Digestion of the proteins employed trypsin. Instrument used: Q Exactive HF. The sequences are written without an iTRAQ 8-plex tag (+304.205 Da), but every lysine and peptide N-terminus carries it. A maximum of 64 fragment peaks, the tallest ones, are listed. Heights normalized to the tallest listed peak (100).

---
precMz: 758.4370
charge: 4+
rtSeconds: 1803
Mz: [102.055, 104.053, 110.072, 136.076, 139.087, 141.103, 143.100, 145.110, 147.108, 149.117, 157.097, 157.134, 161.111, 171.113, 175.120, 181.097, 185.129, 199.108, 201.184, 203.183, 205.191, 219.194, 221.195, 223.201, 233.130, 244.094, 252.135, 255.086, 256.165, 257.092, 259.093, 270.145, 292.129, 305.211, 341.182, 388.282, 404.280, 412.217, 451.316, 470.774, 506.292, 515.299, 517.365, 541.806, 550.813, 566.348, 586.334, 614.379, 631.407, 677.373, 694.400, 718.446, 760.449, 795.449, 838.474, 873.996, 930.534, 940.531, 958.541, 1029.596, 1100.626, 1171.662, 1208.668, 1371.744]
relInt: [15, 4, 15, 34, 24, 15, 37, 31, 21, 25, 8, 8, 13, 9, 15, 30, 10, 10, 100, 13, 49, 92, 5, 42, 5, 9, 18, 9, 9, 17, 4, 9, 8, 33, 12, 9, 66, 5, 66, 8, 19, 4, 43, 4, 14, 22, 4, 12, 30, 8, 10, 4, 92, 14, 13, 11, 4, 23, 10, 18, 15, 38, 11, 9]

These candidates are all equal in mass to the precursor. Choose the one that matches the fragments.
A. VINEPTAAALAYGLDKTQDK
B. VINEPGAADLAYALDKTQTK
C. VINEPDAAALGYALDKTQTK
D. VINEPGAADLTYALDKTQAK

A, which is VINEPTAAALAYGLDKTQDK. Matches (b and y ions) = 16 for A, 5 for B, 5 for C and 5 for D.

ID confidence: confident, 99%
Peak identities:
451.316 → y1
566.348 → y2
694.400 → y3
795.449 → y4
614.379 → y5++
838.474 → y9++
873.996 → y10++
930.534 → y11++
404.280 → b1
517.365 → b2
631.407 → b3
760.449 → b4
958.541 → b6
1029.596 → b7
1100.626 → b8
1171.662 → b9
677.373 → y3-NH3
940.531 → b6-H2O
252.135 → internal PTA-H2O
256.165 → internal AAL
270.145 → internal PTA
292.129 → internal AYG
341.182 → internal PTAA
412.217 → internal PTAAA
102.055 → imm. E
136.076 → imm. Y
305.211 → tag ion